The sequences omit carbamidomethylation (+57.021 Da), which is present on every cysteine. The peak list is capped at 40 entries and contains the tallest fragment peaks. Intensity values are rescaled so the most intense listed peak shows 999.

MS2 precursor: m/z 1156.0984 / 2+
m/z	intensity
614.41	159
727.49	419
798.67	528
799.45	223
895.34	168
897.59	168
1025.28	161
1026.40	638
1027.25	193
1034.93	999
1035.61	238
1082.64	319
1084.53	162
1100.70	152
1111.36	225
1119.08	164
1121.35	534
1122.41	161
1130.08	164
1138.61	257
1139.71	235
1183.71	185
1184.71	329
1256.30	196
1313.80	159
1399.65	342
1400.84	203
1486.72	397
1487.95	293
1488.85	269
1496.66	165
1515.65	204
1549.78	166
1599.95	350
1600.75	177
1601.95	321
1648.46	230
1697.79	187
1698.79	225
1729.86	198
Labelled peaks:
* 614.41 = y5
* 727.49 = y6 +L
* 798.67 = y7 +A
* 897.59 = y8 +V
* 1082.64 = y10 +GQ
* 1183.71 = y11 +T
* 1399.65 = y13 +SE
* 1486.72 = y14 +S
* 1599.95 = y15 +L
* 1034.93 = y20++
* 1697.79 = b17
* 895.34 = b9-NH3
* 1111.36 = b11-NH3
* 1496.66 = b15-NH3
* 1400.84 = y13 13C
* 1698.79 = b17 13C
Leading candidate: ENPNGAELSSETGQVALNVLIR
How sure: 99%
PTMs: none
Theoretical neutral mass: 2310.1816 Da
Error: +0.3 ppm
Matched intensity: 46%
Cleavages seen: 10 of 21
Protein match: Uncharacterized protein (KP509_21G072300, A0A8T2SBT5)
Neutral mass: 2310.182 Da
Order not fixed by the main ion series: E1-N2, P3-E7, S10-E11, G13-Q14, N18-R22

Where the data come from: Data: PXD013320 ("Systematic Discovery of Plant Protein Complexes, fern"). organism=Ceratopteris richardii. Experimental condition: run type: fraction series; material: frond extract; extract: native extract, size exclusion chromatography. Cleaved with trypsin. Source instrument: Orbitrap Fusion. Low-resolution MS/MS; allow 0.5 m/z on fragment masses.